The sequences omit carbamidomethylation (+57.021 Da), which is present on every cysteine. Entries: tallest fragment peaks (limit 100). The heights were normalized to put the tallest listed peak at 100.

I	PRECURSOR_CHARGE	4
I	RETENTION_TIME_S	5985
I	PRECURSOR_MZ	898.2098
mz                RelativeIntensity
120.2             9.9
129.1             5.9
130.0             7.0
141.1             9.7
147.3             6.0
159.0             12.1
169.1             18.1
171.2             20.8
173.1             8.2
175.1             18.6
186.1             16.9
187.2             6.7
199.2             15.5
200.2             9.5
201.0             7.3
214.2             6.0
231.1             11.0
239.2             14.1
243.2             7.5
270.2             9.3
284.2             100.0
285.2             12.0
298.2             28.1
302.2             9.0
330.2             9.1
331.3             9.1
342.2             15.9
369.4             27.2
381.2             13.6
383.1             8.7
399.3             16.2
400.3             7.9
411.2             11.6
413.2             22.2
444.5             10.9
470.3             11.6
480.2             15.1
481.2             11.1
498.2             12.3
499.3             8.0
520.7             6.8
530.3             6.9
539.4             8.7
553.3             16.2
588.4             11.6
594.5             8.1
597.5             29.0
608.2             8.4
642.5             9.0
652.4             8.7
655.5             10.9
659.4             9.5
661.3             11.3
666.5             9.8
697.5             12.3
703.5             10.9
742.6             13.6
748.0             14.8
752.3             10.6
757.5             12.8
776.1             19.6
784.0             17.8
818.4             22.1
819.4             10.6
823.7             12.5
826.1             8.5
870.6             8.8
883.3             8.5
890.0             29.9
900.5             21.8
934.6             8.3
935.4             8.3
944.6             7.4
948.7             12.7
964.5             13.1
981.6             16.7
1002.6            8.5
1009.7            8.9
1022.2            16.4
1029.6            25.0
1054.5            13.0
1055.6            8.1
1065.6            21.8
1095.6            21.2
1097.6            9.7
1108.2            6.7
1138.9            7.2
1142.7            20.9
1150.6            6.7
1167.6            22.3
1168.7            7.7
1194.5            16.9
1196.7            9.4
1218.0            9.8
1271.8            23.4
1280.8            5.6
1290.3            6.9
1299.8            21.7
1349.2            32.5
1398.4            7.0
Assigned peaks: 284.2 (b3); 818.4 (y6); 1095.6 (y8); 171.2 (b2); 776.1 (y13^2); 175.1 (y1); 1194.5 (y9); 981.6 (y7); 964.5 (y7-17 or b19^2); 159.0 (imm. W); 588.4 (y4); 703.5 (y5); 819.4 (y6 isotope); 1398.4 (y25^2); 1290.3 (y23-18^2)
Best match: LGLLPAETVVYTGHGDTTTIGGELVNYDDWVKR, probability 99%
Modified residues: none
Elemental formula: C161H249N41O52
Matched intensity: 22%
Bonds covered: 11 of 32
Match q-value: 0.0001
Precursor neutral mass: 3588.810 Da
Order taken from the database: L1-G2, L4-T8, V9-I20, G21-L24, W30-K32

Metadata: Source organism: Mycolicibacterium smegmatis. Conditions of this sample: material: whole cells; medium: Middlebrook 7H9; time: mid-exponential phase (OD600 0.8); genotype: wild type. Protein digestion was performed with trypsin. Acquired on Orbitrap Fusion. Fragments were measured at unit resolution, so match them within 0.5 m/z.